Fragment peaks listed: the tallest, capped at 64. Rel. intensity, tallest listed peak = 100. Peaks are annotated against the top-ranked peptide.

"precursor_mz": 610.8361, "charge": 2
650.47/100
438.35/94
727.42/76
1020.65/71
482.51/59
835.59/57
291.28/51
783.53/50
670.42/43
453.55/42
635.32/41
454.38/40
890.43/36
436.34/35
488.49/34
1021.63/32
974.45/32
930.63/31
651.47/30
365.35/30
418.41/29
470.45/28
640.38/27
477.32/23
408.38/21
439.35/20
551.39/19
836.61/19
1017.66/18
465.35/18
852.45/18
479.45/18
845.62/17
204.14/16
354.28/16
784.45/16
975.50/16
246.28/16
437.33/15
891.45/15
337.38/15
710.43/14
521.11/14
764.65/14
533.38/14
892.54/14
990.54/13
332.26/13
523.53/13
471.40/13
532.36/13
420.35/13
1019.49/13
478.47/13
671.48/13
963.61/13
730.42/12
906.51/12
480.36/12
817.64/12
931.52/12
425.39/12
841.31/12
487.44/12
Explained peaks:
mz,ion
204.14,y2
291.28,y3
438.35,y4
551.39,y5
650.47,y6
835.59,y7
418.41,y7²⁺
906.51,y8
963.61,y9
482.51,y9²⁺
1020.65,y10
670.42,b7
783.53,b8
930.63,b9
1017.66,b10
420.35,y4-H2O
533.38,y5-H2O
439.35,y4 isotope
651.47,y6 isotope
671.48,b7 isotope
784.45,b8 isotope
836.61,y7 isotope
931.52,b9 isotope
1021.63,y10 isotope
Matches:
* AEGGAK[+57.0215]VIFSGK: moderate
Observed mass: 1219.658 Da

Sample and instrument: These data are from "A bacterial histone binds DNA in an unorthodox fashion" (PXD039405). Recorded for this sample: organism: Bdellovibrio bacteriovorus; material: cells; extract: sucrose gradient top fraction (soluble cytosolic proteins); method: LTQ Orbitrap Velos, CID, 120 min stepped gradient. Protease: trypsin. Fragmentation was carried out by CID. The fragment scans are low resolution (about ±0.5 m/z).